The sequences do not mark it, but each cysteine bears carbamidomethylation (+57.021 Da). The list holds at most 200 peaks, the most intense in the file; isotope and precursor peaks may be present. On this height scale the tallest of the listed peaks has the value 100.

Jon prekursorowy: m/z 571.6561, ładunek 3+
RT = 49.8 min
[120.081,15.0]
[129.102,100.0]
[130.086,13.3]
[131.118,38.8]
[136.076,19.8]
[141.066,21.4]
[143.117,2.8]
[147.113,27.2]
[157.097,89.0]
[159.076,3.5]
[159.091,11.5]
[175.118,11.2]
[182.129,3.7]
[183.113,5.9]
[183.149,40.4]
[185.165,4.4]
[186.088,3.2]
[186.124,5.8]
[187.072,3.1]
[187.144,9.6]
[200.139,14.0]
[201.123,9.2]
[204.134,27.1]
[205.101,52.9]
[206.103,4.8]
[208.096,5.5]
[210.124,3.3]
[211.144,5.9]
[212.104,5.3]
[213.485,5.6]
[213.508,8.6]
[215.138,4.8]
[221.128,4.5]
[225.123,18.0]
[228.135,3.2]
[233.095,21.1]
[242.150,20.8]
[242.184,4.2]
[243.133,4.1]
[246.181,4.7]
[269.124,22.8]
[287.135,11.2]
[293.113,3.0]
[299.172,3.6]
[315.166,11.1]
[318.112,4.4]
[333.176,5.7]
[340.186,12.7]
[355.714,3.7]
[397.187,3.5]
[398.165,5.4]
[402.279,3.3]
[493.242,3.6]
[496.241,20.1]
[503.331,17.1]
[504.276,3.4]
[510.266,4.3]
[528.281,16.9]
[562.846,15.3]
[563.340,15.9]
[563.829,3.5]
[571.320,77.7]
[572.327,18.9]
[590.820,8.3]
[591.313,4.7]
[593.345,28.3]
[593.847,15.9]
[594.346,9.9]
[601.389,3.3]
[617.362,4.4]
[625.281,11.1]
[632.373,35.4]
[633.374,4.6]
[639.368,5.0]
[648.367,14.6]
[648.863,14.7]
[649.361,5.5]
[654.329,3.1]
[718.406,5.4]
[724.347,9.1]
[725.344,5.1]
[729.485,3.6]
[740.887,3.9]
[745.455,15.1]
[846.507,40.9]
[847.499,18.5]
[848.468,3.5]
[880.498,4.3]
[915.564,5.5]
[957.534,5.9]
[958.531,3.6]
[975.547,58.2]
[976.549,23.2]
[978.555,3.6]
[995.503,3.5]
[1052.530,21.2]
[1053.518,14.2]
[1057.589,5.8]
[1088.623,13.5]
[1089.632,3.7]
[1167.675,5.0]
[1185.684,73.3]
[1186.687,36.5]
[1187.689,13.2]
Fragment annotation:
| m/z | ion |
|---|---|
| 147.113 | y1 |
| 402.279 | y3 |
| 503.331 | y4 |
| 632.373 | y5 |
| 745.455 | y6 |
| 846.507 | y7 |
| 975.547 | y8 |
| 1088.623 | y9 |
| 1185.684 | y10 |
| 593.345 | y10(2+) |
| 242.150 | b2 |
| 299.172 | b3 |
| 528.281 | b5 |
| 129.102 | y1-18 |
| 130.086 | y1-17 |
| 957.534 | y8-18 |
| 1167.675 | y10-18 |
| 648.367 | y11-18(2+) |
| 648.863 | y11-17(2+) |
| 225.123 | b2-17 |
| 510.266 | b5-18 |
| 269.124 | int QGT-18 |
| 287.135 | int QGT |
| 340.186 | int PIE |
| 593.847 | y10(2+) 13C |
| 594.346 | y10(2+) 13C2 |
| 633.374 | y5 13C |
| 649.361 | y11-17(2+) 13C |
| 958.531 | y8-18 13C |
| 976.549 | y8 13C |
| 1089.632 | y9 13C |
| 1186.687 | y10 13C |
| 1187.689 | y10 13C2 |
Candidate: LQGTQPIETLETVRK
Probability: 0.98
Modifications: none | Chemical formula: C74H129N21O25 | Backbone bonds with an ion: 11 of 14 | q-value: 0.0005 | Neutral mass: 1711.946 Da | Residues the ladder does not order: L1-Q2, T4-Q5, V13-R14

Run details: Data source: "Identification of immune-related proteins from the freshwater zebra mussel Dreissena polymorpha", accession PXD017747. Origin (species): Dreissena polymorpha. The digestion used trypsin. For these measurements the instrument was Q Exactive HF.